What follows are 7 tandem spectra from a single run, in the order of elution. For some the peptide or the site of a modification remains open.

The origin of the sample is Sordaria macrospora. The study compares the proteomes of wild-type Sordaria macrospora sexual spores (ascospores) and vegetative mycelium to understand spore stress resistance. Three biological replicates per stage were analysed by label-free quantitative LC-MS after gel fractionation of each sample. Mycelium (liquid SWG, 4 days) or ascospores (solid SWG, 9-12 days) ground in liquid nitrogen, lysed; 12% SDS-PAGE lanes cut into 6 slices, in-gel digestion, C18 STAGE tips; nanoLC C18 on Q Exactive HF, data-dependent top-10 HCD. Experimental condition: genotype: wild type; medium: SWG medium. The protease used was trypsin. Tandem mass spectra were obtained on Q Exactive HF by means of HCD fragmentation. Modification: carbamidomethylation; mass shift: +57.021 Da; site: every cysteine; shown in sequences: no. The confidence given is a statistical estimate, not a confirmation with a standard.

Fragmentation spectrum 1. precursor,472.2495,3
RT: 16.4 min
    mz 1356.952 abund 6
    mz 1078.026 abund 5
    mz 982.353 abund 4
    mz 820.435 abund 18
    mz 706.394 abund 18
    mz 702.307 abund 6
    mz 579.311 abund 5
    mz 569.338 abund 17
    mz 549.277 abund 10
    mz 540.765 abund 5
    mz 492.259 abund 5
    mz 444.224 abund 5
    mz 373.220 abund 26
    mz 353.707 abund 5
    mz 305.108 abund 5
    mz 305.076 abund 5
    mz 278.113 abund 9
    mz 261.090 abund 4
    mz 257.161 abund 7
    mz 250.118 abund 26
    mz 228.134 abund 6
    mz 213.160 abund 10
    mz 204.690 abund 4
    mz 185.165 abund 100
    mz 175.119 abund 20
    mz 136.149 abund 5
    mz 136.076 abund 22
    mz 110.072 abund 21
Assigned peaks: no ion series assigned
First choice: no peptide assigned

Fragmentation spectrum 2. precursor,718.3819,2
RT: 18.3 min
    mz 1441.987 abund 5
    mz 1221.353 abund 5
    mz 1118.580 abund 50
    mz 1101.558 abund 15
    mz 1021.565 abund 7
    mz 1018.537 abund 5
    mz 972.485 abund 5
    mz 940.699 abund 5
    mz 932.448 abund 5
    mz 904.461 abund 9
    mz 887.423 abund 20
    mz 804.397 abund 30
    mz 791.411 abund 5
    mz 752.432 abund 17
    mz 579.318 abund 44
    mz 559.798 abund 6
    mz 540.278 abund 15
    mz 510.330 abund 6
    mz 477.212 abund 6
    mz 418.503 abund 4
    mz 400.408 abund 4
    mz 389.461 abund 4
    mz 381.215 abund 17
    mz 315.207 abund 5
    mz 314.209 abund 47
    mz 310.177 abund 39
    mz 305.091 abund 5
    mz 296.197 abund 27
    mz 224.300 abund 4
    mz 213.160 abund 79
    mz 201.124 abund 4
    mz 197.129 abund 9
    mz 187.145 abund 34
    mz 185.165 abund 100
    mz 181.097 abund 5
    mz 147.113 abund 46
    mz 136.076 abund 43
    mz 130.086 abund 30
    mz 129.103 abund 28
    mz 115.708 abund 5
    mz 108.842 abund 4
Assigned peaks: no ion series assigned
First choice: no confident match

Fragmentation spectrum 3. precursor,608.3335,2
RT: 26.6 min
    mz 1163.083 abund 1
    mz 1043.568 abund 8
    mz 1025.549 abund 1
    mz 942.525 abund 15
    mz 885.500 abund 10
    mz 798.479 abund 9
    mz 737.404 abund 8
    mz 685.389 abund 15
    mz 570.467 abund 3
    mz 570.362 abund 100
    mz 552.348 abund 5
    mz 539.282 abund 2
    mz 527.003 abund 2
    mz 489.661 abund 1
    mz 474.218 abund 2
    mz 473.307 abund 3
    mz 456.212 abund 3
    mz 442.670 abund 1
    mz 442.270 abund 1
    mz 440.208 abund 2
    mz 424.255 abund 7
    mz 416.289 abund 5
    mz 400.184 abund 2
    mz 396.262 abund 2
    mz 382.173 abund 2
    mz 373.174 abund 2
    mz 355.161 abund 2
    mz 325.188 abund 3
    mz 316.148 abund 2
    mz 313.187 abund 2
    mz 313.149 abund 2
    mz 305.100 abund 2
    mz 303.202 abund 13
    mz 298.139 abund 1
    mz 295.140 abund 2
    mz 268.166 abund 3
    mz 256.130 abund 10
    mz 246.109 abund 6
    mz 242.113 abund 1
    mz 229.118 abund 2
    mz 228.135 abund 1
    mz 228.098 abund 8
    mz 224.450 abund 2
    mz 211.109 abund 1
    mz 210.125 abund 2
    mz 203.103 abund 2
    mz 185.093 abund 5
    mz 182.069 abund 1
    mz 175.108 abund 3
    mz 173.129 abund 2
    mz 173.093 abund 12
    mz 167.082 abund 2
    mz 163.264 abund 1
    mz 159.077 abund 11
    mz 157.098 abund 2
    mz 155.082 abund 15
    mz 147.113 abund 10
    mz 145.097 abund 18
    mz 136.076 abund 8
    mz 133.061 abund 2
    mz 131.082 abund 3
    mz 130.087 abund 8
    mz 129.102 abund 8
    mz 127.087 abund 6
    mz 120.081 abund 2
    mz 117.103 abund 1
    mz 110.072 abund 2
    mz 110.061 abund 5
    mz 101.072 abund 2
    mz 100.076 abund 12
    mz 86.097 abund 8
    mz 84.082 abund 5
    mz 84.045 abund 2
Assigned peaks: no ion series assigned
First choice: no peptide assigned

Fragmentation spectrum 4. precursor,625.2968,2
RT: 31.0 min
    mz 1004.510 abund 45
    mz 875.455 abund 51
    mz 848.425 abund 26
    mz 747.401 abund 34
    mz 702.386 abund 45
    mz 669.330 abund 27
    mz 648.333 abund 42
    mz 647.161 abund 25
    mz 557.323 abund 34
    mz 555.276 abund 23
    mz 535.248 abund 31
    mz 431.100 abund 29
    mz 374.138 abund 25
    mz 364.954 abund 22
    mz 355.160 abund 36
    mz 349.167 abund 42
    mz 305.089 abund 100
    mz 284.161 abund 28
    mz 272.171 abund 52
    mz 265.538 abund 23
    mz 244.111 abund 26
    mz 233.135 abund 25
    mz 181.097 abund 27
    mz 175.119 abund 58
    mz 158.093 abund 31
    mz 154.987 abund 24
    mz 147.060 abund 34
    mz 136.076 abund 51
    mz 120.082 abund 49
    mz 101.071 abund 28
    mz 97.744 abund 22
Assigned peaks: no ion series assigned
First choice: unidentified

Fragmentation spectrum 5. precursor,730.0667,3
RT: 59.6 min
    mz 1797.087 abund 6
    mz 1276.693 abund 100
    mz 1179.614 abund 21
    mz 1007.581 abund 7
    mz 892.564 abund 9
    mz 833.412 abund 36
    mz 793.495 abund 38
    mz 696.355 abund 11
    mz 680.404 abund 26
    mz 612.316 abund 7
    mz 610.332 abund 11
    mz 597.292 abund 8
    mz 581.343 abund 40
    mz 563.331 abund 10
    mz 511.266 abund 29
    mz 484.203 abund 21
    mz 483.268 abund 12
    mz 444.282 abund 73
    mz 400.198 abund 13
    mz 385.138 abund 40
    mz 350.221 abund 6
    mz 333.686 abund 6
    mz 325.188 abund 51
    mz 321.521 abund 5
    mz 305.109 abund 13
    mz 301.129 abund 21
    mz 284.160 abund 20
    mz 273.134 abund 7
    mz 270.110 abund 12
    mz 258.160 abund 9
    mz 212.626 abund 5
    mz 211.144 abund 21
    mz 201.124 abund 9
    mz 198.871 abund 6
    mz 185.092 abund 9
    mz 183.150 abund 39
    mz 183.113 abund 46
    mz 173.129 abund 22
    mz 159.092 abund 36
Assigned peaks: no ion series assigned
First choice: unknown

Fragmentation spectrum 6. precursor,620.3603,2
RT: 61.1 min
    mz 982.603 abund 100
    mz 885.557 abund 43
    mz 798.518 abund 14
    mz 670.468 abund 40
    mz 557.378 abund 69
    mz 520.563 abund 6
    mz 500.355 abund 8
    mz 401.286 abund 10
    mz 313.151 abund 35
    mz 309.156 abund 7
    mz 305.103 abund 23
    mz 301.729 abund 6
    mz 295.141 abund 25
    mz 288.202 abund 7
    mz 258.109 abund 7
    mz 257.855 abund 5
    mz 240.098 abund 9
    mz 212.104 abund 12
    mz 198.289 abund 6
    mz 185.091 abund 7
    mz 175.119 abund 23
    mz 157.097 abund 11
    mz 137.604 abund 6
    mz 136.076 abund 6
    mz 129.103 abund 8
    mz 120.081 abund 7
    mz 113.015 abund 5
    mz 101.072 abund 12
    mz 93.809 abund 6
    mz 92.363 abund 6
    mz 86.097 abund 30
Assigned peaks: no ion series assigned
First choice: unassigned

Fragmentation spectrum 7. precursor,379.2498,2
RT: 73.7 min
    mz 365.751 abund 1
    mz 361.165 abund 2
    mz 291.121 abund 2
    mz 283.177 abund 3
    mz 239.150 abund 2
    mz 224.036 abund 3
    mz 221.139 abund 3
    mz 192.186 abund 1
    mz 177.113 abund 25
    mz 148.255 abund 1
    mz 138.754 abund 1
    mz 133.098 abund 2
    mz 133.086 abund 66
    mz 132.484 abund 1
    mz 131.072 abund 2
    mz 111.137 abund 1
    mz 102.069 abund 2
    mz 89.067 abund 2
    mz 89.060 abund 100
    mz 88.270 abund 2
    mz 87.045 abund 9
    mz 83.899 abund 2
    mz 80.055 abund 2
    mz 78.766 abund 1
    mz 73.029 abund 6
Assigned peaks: no ion series assigned
First choice: unidentified